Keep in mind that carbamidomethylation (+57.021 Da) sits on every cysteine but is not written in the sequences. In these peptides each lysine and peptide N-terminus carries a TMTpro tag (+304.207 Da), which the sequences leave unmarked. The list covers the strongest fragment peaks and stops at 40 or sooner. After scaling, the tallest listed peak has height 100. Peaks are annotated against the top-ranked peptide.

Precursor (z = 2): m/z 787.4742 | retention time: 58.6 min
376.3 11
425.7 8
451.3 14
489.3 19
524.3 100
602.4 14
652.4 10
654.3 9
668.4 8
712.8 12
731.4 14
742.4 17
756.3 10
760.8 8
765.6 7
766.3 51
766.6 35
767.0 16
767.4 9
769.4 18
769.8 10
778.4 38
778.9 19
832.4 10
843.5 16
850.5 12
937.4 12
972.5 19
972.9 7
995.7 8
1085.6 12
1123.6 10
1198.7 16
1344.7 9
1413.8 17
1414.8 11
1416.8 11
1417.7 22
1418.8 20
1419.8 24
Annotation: y1 (451.3) | y3 (742.4) | y4 (843.5) | y5 (972.5) | y6 (1085.6) | y7 (1198.7) | b1 (376.3) | b2 (489.3) | b3 (602.4) | b4 (731.4) | b5 (832.4) | b6 (995.7) | b7 (1123.6) | prec-H2O(2+) (778.4)
Sequence: ALIETYQK, 0.99
PTMs: only the fixed ones | Elemental formula: C60[13C]14H122N12[15N]4O20 | Explained intensity: 31% | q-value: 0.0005 | Precursor neutral mass: 1572.934 Da | Order not shown by the fragments: none

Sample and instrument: Sample species: Homo sapiens. Conditions of this sample: strain: Ramos; material: cells; extract: streptavidin enrichment of probe-labelled proteins (protein-directed ABPP); method: TMT multiplex, MS3, Orbitrap; multiplexed conditions: DMSO or competitors FWG-1A, FWG-1B, FWG-2A, FWG-2B (50 µM, 3 h) followed by alkyne probes FWG-3A, FWG-3B, FWG-4A, FWG-4B (10 µM, 1 h); fraction: 08. Proteolysis was carried out with trypsin. Note that fragmentation was by CID. Fragment tolerance: 0.5 m/z.